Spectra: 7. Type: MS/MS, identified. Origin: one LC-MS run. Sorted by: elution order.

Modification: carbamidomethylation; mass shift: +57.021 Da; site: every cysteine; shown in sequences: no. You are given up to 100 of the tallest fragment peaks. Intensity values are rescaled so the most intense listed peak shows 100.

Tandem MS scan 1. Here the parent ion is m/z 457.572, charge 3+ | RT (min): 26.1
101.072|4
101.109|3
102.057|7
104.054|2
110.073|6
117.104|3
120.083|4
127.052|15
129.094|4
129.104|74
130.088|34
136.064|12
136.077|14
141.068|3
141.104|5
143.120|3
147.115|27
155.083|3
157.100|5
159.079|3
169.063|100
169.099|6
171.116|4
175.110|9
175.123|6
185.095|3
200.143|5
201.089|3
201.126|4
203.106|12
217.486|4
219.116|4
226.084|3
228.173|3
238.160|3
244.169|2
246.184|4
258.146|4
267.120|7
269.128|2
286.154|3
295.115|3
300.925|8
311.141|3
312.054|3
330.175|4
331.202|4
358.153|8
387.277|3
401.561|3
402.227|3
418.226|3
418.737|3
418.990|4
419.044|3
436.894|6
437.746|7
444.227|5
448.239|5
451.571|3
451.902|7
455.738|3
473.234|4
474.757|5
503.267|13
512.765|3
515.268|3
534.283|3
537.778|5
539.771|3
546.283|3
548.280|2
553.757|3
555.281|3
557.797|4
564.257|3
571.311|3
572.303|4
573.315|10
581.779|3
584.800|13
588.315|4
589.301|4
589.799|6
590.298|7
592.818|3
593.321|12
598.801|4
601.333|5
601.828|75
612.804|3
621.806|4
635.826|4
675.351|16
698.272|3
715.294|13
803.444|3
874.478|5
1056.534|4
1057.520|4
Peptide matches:
- TTYMAKSGEVQR [90%]
Peak identities:
y1: 175.123
y5: 588.315
y6: 675.351
y7: 803.444
y7++: 402.227
y8: 874.478
y8++: 437.746
y9++: 503.267
y10++: 584.800
b2: 203.106
y2-NH3: 286.154
b2-H2O: 185.095
a2: 175.110
imm Q: 101.072
imm K: 101.109
imm E: 102.057
imm M: 104.054
imm Y: 136.077

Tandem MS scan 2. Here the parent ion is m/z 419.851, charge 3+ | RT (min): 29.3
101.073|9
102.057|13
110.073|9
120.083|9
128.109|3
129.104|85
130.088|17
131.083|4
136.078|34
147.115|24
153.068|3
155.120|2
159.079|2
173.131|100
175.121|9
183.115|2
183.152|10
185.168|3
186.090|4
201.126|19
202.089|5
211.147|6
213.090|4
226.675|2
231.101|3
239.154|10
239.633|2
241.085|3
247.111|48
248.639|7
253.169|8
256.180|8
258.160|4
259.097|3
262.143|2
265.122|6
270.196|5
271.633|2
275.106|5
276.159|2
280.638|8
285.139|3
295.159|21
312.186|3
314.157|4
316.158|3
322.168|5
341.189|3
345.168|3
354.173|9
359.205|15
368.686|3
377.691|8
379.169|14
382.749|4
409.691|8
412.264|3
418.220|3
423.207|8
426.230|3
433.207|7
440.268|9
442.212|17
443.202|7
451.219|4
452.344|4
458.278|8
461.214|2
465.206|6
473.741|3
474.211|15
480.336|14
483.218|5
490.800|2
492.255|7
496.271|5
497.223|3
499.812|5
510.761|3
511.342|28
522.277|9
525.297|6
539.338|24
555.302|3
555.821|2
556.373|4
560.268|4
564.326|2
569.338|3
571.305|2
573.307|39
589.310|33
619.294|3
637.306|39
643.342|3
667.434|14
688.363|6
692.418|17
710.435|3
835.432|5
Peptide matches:
- EYEEFHTM[Oxidation]R [98%]
Peak identities:
y1: 175.121
y3: 423.207
y4: 560.268
y4++: 280.638
y5++: 354.173
y7++: 483.218
y2-CH4SO: 258.160
y2-NH3++: 153.068
y4-CH4SO: 496.271
y4-CH4SO++: 248.639
y4-H2O++: 271.633
y5-CH4SO: 643.342
y5-H2O++: 345.168
y6-H2O++: 409.691
y7-CH4SO++: 451.219
y7-H2O++: 474.211
b2-H2O: 275.106
a1: 102.057
a2: 265.122
imm H: 110.073
imm F: 120.083
imm Y: 136.078

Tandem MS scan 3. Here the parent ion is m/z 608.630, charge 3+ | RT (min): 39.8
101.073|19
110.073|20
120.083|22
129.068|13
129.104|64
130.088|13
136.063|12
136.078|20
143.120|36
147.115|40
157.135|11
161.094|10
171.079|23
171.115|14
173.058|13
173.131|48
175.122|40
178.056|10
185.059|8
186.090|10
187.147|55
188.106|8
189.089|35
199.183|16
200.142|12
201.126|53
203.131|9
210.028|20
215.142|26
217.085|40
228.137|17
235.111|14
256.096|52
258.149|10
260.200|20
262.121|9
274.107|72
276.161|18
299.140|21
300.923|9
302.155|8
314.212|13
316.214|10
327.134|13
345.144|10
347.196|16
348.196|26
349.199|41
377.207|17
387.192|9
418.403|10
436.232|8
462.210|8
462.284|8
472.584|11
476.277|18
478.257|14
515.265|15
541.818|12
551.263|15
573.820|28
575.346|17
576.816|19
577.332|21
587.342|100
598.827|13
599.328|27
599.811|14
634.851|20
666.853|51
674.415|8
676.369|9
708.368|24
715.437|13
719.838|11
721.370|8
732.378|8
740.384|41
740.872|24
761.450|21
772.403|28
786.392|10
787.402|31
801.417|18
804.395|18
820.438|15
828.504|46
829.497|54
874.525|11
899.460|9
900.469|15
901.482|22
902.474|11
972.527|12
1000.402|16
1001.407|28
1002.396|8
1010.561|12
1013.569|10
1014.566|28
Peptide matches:
- TDGAM[Oxidation]DAGNM[Oxidation]LKPMLAR [99%]
Peak identities:
y1: 175.122
y5: 587.342
y6: 715.437
y10++: 573.820
y12++: 666.853
y15++: 804.395
b2: 217.085
b3: 274.107
b4: 345.144
y10-CH4SO++: 541.818
y12-CH4SO++: 634.851
y15-CH4SO++: 772.403
b3-H2O: 256.096
b4-H2O: 327.134
a2: 189.089

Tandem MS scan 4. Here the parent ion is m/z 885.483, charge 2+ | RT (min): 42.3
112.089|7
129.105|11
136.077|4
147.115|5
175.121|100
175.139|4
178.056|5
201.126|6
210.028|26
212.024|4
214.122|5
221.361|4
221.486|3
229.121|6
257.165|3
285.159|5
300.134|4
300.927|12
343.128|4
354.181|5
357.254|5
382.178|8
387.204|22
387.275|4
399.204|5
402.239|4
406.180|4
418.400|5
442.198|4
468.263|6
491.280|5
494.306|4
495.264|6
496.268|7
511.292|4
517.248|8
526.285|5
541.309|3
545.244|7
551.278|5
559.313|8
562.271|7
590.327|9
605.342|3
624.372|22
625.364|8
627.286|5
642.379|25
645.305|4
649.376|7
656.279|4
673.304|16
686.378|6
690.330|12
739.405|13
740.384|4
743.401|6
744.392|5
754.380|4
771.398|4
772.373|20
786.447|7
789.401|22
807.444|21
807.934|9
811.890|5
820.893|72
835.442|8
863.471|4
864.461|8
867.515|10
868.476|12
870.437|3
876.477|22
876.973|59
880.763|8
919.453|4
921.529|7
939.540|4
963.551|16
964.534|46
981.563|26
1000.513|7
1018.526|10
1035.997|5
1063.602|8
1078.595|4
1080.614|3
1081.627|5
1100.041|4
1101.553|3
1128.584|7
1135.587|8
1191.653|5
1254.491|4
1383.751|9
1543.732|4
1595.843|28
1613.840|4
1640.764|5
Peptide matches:
- VGGANYQVPIEVRPDR [99%]
Peak identities:
y1: 175.121
y3: 387.204
y5: 642.379
y8: 981.563
y8++: 491.280
y9: 1080.614
y11++: 686.378
y12++: 743.401
y14: 1613.840
y14++: 807.444
b3: 214.122
b4: 285.159
b5: 399.204
b6: 562.271
b7: 690.330
b8: 789.401
b11: 1128.584
b13: 1383.751
b15: 1595.843
y4-NH3: 526.285
y5-H2O: 624.372
y8-H2O: 963.551
y8-NH3: 964.534
y9-NH3: 1063.602
y10-NH3: 1191.653
b5-NH3: 382.178
b6-NH3: 545.244
b7-NH3: 673.304
b8-H2O: 771.398
b8-NH3: 772.373
a2: 129.105
a4: 257.165
p-H2O++: 876.477
p-NH3++: 876.973
internal EV-CO: 201.126
internal EV: 229.121
internal GGAN: 300.134
internal NYQ: 406.180
internal VRPD: 468.263
imm R-NH3: 112.089
imm Y: 136.077

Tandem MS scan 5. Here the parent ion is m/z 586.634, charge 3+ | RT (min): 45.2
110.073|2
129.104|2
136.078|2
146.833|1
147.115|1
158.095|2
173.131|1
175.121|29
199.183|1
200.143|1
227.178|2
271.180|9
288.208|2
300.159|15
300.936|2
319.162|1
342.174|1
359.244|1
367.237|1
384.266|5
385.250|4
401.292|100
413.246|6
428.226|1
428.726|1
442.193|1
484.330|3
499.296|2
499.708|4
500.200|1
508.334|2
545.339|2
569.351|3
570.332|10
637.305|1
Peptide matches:
- RVEDHMDDLYPVIR [90%]
Peak identities:
y1: 175.121
y2: 288.208
y4: 484.330
b5: 637.305
b5++: 319.162
b7++: 442.193
b8++: 499.708
y1-NH3: 158.095
y2-NH3: 271.180
imm H: 110.073
imm Y: 136.078

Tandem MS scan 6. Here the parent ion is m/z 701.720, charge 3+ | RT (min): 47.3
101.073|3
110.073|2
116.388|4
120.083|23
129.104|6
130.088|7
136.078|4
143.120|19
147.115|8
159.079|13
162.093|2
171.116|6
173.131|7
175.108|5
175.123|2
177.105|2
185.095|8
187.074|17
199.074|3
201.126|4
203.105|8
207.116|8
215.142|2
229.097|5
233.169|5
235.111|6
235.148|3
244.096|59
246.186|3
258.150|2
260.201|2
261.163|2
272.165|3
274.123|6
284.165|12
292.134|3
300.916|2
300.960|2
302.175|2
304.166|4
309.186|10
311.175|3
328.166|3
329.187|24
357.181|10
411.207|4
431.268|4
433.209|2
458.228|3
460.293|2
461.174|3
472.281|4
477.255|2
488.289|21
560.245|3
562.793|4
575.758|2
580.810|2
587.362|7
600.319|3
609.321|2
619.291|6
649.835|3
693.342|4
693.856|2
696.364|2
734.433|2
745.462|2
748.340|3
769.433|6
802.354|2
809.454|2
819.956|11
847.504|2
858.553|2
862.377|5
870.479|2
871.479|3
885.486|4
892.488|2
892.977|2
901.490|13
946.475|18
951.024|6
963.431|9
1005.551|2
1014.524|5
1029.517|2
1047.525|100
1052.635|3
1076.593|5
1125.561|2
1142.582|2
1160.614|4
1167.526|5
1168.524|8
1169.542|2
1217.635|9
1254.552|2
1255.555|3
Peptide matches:
- TTVYTGEDALGHLATIANKK [90%]
Peak identities:
y1: 147.115
y4: 460.293
y7: 745.462
y8: 858.553
y10: 1052.635
y15++: 769.433
y16++: 819.956
y17++: 901.490
y18++: 951.024
b2: 203.105
b3: 302.175
y1-H2O: 129.104
y1-NH3: 130.088
y17-H2O++: 892.488
y17-NH3++: 892.977
b2-H2O: 185.095
b3-H2O: 284.165
a2: 175.108
imm H: 110.073
imm Y: 136.078

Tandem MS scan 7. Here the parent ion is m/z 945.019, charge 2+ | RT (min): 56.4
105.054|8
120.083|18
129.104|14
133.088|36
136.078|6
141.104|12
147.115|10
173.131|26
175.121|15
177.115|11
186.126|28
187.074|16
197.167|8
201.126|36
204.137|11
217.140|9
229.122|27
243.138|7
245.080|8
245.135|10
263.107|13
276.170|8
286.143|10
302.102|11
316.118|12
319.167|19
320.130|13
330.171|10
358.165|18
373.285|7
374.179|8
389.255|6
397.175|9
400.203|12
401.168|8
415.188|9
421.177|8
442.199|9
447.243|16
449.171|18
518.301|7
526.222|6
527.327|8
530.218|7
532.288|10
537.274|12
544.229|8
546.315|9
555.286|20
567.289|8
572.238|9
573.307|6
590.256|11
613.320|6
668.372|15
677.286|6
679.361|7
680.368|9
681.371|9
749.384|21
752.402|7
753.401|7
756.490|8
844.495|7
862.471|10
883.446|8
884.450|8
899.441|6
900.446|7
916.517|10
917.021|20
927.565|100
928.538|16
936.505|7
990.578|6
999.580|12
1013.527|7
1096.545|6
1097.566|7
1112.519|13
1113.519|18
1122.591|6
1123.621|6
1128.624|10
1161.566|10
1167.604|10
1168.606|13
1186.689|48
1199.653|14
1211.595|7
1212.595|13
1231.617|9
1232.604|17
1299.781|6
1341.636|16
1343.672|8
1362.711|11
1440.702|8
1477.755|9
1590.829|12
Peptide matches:
- MLESELPVKLPQWYR [90%]
Peak identities:
y1: 175.121
y5: 749.384
y6: 862.471
y9: 1186.689
y10: 1299.781
b2: 245.135
b3: 374.179
b5: 590.256
b10-NH3: 1123.621
a2: 217.140
p-NH3++: 936.505
imm Y: 136.078

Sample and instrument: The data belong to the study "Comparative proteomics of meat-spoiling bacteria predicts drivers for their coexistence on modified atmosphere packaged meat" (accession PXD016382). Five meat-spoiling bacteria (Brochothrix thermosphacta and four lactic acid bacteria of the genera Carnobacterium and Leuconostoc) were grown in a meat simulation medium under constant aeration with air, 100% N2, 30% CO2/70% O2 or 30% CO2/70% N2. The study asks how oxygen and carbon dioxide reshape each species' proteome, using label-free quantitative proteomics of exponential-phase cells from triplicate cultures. The sample: material: bacterial cells; medium: meat simulation medium; time: exponential growth phase. Digest: trypsin. Instrument and fragmentation method: Q Exactive HF-X, HCD.